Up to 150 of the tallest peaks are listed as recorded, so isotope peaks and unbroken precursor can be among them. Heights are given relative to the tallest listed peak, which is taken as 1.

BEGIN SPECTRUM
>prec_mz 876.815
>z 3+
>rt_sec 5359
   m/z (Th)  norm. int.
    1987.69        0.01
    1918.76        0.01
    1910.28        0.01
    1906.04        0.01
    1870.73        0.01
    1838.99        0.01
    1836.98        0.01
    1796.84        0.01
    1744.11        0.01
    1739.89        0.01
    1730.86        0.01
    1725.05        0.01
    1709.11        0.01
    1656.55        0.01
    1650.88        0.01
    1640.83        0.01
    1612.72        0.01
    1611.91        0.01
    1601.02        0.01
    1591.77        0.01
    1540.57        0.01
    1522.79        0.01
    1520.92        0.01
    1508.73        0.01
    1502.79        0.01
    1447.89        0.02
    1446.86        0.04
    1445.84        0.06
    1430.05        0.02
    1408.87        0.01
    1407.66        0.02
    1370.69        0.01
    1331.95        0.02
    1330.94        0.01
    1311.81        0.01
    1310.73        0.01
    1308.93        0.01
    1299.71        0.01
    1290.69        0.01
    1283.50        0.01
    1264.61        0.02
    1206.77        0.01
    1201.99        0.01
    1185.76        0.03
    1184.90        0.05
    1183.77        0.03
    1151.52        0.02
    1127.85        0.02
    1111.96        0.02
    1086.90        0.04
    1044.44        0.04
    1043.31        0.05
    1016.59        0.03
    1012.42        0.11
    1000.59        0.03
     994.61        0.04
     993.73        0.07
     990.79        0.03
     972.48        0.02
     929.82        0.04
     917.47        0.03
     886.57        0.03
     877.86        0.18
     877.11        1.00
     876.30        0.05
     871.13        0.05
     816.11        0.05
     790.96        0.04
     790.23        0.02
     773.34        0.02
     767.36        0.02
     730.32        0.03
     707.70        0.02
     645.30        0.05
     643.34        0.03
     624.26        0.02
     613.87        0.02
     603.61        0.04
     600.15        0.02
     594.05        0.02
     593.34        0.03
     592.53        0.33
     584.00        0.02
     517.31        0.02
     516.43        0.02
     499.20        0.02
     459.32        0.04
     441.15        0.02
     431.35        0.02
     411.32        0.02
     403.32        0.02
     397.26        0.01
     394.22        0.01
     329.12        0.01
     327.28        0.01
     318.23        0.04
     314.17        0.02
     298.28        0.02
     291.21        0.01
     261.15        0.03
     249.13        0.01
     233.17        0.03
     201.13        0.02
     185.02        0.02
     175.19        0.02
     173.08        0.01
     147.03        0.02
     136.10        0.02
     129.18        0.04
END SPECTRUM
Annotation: 129.18 (y1-H2O), 147.03 (y1), 233.17 (a2), 261.15 (b2), 291.21 (y3), 318.23 (b3), 403.32 (a4), 431.35 (b4), 459.32 (y5), 516.43 (a5), 592.53 (y12 2+), 643.34 (b6), 645.30 (y7), 773.34 (y8), 871.13 (p-H2O 3+), 929.82 (y18 2+), 993.73 (y19 2+), 1012.42 (b19-H2O 2+), 1043.31 (y20 2+), 1183.77 (y12), 1184.90 (y23 2+), 1330.94 (b12), 1445.84 (b13), 1446.86 (b13 iso1)
Peptide: LFGLLVKDIEAMDPSILKGEPASGK [0.99]
PTMs: none
Chemical formula: C119H198N28O36S
Bond coverage: 13 of 24
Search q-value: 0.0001
Source protein: Vesicle-fusing ATPase (Nsf, P46460)
Location: 144-168
Precursor neutral mass: 2627.423 Da
Residues whose order the peaks leave open: L1-F2, D8-M12, P14-L17, G19-E20, P21-A22, S23-G24

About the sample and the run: The sample derives from Mus musculus. The sample: strain: Swiss; material: brain synaptic membrane fraction; time: postnatal day 15; extract: immunoprecipitation, on-bead tryptic digest. enzyme=trypsin. Fragmentation by HCD; spectra measured on Orbitrap Fusion Lumos. Fragment m/z values are accurate only to about 0.5.